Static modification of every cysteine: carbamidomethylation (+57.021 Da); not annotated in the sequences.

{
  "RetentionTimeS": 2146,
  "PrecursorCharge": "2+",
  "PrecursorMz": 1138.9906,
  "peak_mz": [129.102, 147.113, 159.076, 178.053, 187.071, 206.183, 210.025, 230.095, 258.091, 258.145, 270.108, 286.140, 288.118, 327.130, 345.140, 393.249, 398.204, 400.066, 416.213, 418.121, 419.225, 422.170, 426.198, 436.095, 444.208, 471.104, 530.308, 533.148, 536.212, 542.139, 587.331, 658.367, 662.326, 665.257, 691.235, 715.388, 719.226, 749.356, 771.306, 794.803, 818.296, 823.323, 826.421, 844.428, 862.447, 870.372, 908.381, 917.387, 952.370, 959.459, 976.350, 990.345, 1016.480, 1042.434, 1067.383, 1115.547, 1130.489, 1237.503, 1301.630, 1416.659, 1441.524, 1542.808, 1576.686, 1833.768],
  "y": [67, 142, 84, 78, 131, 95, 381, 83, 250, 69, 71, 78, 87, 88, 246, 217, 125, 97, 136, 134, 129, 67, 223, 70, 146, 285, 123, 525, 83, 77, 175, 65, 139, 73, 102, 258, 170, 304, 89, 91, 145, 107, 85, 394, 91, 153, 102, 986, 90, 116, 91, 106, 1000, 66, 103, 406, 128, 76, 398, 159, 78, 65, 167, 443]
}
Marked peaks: {"y10": 1016.480, "y16^2+": 917.387, "int PCCD": 533.148, "y16": 1833.768, "y11": 1115.547, "y12": 1301.630, "y8": 844.428, "y7": 715.388, "int PC": 258.091, "int GTGE": 345.140, "b5-H2O": 426.198, "y3": 393.249, "y5": 587.331, "int PCCDW": 719.226, "y14": 1576.686, "y13": 1416.659, "b5": 444.208, "int PCCDWV": 818.296, "y1": 147.113, "a5": 416.213, "int PCC": 418.121, "int GE": 187.071, "y4": 530.308, "y9": 959.459, "y16-H2O^2+": 908.381, "b9": 976.350, "int TGE": 288.118, "y8-H2O": 826.421, "int GT": 159.076, "int PC-CO": 230.095, "int TGE-H2O": 270.108, "int CCD": 436.095, "b3": 258.145, "a2": 129.102, "y6": 658.367}
Potential peptides:
  VGTGEPCCDWVGDEGAGHFVK (confident, 99%)
Modified residues: only the fixed ones
Elemental formula: C97H141N27O33S2
Calculated monoisotopic mass: 2275.9627 Da
Mass error: +1.8 ppm
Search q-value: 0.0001
Protein match: 6-phosphogluconate dehydrogenase, decarboxylating (PGD, P52209)
Organism: Homo sapiens
Order not fixed by the main ion series: V1-T3, G4-E5, P6-C7, F19-V20

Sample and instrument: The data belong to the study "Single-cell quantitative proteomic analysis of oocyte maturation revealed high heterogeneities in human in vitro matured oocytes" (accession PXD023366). The sample was obtained from Homo sapiens. Experimental condition: material: oocyte (single cell); time: metaphase II; treatment: in vitro maturation. Proteins were cut into peptides with trypsin. These are HCD spectra acquired on Q Exactive HF.